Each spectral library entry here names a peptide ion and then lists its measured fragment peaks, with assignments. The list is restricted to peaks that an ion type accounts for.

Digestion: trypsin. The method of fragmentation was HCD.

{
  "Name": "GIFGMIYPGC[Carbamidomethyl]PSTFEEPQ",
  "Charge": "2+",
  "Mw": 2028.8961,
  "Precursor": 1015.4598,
  "data": [[104.053, 2, "immonium M"], [120.081, 6, "immonium F"], [130.050, 6, "y1-NH3"], [136.076, 2, "immonium Y"], [143.118, 1, "a2"], [147.077, 27, "y1"], [226.119, 2, "y2-H2O"], [227.103, 6, "y2-NH3"], [244.129, 100, "y2"], [302.153, 2, "internal GMI"], [315.112, 5, "internal PGC[Carbamidomethyl]"], [318.182, 1, "b3"], [336.137, 3, "internal FGM"], [355.161, 2, "y3-H2O"], [373.174, 2, "y3"], [375.203, 2, "b4"], [449.223, 1, "internal IFGM"], [478.250, 4, "a5"], [499.195, 3, "internal PGC[Carbamidomethyl]PS"], [506.243, 7, "b5"], [562.251, 3, "internal PSTFE"], [591.335, 3, "a6"], [600.248, 1, "internal PGC[Carbamidomethyl]PST"], [619.329, 4, "b6"], [691.292, 7, "internal PSTFEE"], [754.397, 3, "a7"], [782.389, 2, "b7"], [934.418, 4, "y8"], [1096.502, 2, "b10"], [1248.518, 6, "y11"], [1411.601, 1, "y12"]]
}
Posterior probability: 0.99

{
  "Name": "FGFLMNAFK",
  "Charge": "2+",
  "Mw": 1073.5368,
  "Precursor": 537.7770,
  "data": [[104.053, 3, "immonium M"], [120.081, 100, "immonium F"], [129.102, 5, "y1-H2O"], [130.087, 5, "y1-NH3"], [147.113, 8, "y1"], [177.103, 9, "a2"], [186.088, 2, "internal NA"], [205.098, 9, "b2"], [233.166, 7, "internal FL-CO"], [261.158, 2, "internal FL"], [294.182, 5, "y2"], [317.129, 4, "internal MNA"], [318.180, 2, "internal GFL"], [352.166, 4, "b3"], [365.219, 3, "y3"], [479.261, 4, "y4"], [610.303, 11, "y5"], [723.385, 7, "y6"], [870.461, 4, "y7"], [927.478, 8, "y8"]]
}
Posterior probability: 0.99

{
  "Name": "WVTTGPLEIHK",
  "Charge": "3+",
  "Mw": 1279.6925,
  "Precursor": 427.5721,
  "data": [[102.055, 16, "immonium E"], [110.072, 45, "immonium H"], [129.103, 71, "y1-H2O"], [130.087, 66, "y1-NH3"], [147.113, 71, "y1"], [159.092, 100, "immonium W"], [258.160, 47, "a2"], [266.163, 20, "y2-H2O"], [284.172, 39, "y2"], [359.195, 24, "internal VTTG"], [368.721, 22, "y6 2+"], [397.252, 15, "y3"], [526.298, 23, "y4"], [639.384, 26, "y5"], [736.433, 16, "y6"], [793.456, 23, "y7"]]
}
Posterior probability: 0.99

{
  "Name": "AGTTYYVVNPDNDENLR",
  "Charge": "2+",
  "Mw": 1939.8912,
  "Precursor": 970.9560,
  "data": [[101.071, 24, "a2"], [129.066, 9, "b2"], [136.076, 27, "immonium Y"], [175.120, 21, "y1"], [212.104, 11, "b3-H2O"], [230.114, 13, "b3"], [263.139, 8, "internal YV"], [265.119, 19, "internal TY"], [313.151, 26, "b4-H2O"], [327.133, 18, "internal YY"], [402.247, 11, "y3"], [426.203, 10, "internal YYV"], [428.183, 12, "internal TYY"], [466.231, 7, "a5"], [476.212, 27, "b5-H2O"], [494.228, 11, "b5"], [531.287, 21, "y4"], [639.277, 25, "b6-H2O"], [657.290, 13, "b6"], [738.343, 19, "b7-H2O"], [756.365, 7, "b7"], [760.356, 30, "y6"], [875.385, 8, "y7"], [1069.469, 11, "y9-NH3"], [1086.480, 100, "y9"], [1185.550, 92, "y10"], [1284.619, 52, "y11"], [1447.693, 36, "y12"], [1610.739, 10, "y13"]]
}
Posterior probability: 0.99